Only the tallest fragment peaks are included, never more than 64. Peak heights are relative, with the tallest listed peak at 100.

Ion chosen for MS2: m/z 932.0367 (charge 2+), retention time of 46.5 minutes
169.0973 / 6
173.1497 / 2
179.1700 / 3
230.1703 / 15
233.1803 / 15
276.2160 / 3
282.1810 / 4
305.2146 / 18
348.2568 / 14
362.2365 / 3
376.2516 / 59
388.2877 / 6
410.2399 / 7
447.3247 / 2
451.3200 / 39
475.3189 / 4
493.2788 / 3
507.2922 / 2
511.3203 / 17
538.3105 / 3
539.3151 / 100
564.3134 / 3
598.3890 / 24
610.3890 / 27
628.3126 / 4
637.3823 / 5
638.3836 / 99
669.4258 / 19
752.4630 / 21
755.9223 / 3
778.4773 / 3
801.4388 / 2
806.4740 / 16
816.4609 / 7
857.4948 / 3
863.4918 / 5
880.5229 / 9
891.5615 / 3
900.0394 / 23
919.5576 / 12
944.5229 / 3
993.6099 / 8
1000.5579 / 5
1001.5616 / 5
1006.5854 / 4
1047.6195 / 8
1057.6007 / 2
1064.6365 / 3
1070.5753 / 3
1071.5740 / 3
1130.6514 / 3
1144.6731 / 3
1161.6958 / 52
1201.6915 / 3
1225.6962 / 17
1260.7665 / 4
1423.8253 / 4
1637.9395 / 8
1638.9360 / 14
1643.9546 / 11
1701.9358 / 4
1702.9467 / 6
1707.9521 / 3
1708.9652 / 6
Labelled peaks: [(169.10, "int PA"), (282.18, "int PAL"), (305.21, "intact tag"), (348.26, "a1"), (376.25, "b1"), (410.24, "int PALQ"), (451.32, "y1"), (511.32, "a2"), (539.32, "b2"), (598.39, "y2"), (610.39, "a3"), (628.31, "int PALQM(ox)A"), (638.38, "b3"), (669.43, "y3"), (752.46, "y4-CH4SO"), (778.48, "a5"), (806.47, "b5"), (816.46, "y4"), (880.52, "y5-CH4SO"), (891.56, "a6"), (900.04, "precursor-CH4SO++"), (919.56, "b6"), (944.52, "y5"), (993.61, "y6-CH4SO"), (1047.62, "b7"), (1057.60, "y6"), (1064.64, "y7-CH4SO"), (1130.65, "b8-CH4SO"), (1161.70, "y8-CH4SO"), (1201.69, "b9-CH4SO"), (1225.70, "y8"), (1260.77, "y9-CH4SO"), (1423.83, "y10-CH4SO")]
Best candidate: (tmtpro)-AYVPALQM(ox)AFK(tmtpro)
Estimated probability: 99%
Chemical formula: C75[13C]14H141N15[15N]4O21S

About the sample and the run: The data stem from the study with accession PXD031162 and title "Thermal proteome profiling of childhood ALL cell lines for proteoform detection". The analysed material came from Homo sapiens. Recorded for this sample: material: cells; health: childhood B cell precursor acute lymphoblastic leukemia; extract: soluble protein after heat treatment; fraction: 56. Cleaved with trypsin. The mass spectrometer used was Q Exactive HF, with HCD as the fragmentation method.